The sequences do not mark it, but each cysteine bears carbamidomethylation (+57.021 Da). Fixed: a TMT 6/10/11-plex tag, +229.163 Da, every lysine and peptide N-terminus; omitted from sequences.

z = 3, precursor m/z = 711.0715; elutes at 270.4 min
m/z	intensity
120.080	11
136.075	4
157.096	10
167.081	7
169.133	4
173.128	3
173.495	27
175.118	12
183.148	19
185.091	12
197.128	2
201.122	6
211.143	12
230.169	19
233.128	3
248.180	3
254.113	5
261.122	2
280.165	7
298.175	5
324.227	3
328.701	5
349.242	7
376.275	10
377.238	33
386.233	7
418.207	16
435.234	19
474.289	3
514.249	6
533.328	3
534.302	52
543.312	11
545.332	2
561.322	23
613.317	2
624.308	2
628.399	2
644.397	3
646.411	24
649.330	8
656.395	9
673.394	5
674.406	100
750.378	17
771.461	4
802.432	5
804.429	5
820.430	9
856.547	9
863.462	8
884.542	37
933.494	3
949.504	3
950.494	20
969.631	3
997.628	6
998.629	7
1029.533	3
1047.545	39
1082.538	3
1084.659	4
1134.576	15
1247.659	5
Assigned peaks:
120.080 F immonium
136.075 Y immonium
157.096 internal-PS-CO
167.081 internal-PS-H2O
169.133 internal-VP-CO
173.128 internal-SL-CO
175.118 y1
183.148 internal-LP-CO
185.091 internal-PS
197.128 internal-VP
201.122 internal-SL
211.143 internal-LP
230.169 whole tag
233.128 internal-PY-CO
261.122 internal-PY
280.165 internal-PSL-H2O
298.175 internal-PSL
324.227 internal-LPL
349.242 a1
377.238 b1
418.207 y3-NH3
435.234 y3
474.289 b2
514.249 internal-PSLTD
533.328 a3
534.302 y4
543.312 b3-H2O
561.322 b3
613.317 internal-PSLTDV
646.411 a4
649.330 y5
656.395 b4-H2O
674.406 b4
750.378 y6
771.461 b5
856.547 a6
863.462 y7
884.542 b6
950.494 y8
969.631 a7
997.628 b7
998.629 b7 isotope
1029.533 y9-H2O
1047.545 y9
1084.659 b8
1134.576 y10
1247.659 y11
Suggested sequence: FPSLPLLSPSLTDVPYR
Certainty: 0.99
Error: -0.1 ppm
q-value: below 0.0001
Precursor neutral mass: 2130.193 Da
Residues whose order the peaks leave open: P15-Y16

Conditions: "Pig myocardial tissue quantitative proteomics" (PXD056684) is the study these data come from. The sample under study is from Sus scrofa domesticus. Conditions of this sample: strain: Large White; material: myocardial tissue. The protease here was trypsin. Instrument: Orbitrap Fusion, HCD.